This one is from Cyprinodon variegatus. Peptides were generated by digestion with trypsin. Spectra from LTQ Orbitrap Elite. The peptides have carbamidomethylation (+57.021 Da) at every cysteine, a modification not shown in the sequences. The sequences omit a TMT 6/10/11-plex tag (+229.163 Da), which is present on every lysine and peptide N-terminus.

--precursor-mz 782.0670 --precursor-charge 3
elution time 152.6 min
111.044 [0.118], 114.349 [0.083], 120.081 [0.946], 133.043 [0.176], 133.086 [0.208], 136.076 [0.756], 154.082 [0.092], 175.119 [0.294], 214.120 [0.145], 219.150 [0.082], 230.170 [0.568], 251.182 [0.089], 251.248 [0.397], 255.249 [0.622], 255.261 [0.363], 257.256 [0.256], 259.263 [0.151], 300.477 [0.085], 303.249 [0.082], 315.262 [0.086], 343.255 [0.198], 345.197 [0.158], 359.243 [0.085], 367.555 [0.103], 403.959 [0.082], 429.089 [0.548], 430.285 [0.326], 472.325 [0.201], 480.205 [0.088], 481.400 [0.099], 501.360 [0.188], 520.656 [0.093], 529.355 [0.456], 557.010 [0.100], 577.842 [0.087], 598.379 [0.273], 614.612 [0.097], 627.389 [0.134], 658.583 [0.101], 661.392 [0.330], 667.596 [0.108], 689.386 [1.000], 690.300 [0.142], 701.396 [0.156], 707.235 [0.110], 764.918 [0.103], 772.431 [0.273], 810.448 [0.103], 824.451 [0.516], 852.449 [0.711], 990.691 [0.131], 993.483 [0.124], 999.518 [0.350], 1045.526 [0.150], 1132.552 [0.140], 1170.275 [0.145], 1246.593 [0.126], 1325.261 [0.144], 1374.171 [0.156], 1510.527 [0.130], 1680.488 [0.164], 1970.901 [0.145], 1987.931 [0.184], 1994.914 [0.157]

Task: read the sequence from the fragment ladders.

In neutral form, the 3+ precursor at m/z 782.0670 has a mass of 2343.179 Da.

From a start of water plus a proton (19.018), the y ions read from the C-terminal end:
y1 175.119: +156.101 = R
y3 359.243: +184.124 = a gap consistent with A + L/I
y4 472.325: +113.082 = L/I
y6 701.396: +229.071 = a gap consistent with D + N
y7 772.431: +71.035 = A
y? 1045.526: +273.095 = a gap consistent with C(+57.02) + L/I, or S + W
y? 1132.552: +87.026 = S
y? 1246.593: +114.041 = N
Last y -> MH+ (whole peptide): 1097.59 = a gap, not read here

From a start of one proton (1.007), the b ions read from the N-terminal end:
b1 343.255: +342.248 = L/I with the terminal +229.16
b2 430.285: +87.030 = S
b3 529.355: +99.070 = V
b4 689.386: +160.031 = C(+57.02)
b5 852.449: +163.063 = Y
b6 999.518: +147.069 = F

Given the precursor mass, the b ion at 999.518 and the y ion at 1246.593 break bonds that are 99.08 apart: V

Combined: LSVCYFVNS<273.095>A<229.071>L<184.124>R. These steps give only the mass of each gap. L = Leu or Ile.

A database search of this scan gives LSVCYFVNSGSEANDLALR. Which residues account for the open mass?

The gap of 273.095 is GSE, calculated 273.096.
The gap of 229.071 is ND, calculated 229.070.
The gap of 184.124 is AL, calculated 184.121.
Whole peptide: calculated 2343.173 Da, measured 2343.179.

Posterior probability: 99%
Peaks accounted for: 175.119 [y1+]; 359.243 [y3+]; 472.325 [y4+]; 701.396 [y6+]; 772.431 [y7+]; 1045.526 [y10+]; 1132.552 [y11+]; 1246.593 [y12+]; 343.255 [b1+]; 430.285 [b2+]; 529.355 [b3+]; 689.386 [b4+]; 852.449 [b5+]; 999.518 [b6+]; 315.262 [a1+]; 501.360 [a3+]; 661.392 [a4+]; 824.451 [a5+]; 214.120 [int. VN]; 120.081 [imm F]; 133.043 [imm C(cam)]; 136.076 [imm Y]; 230.170 [whole tag]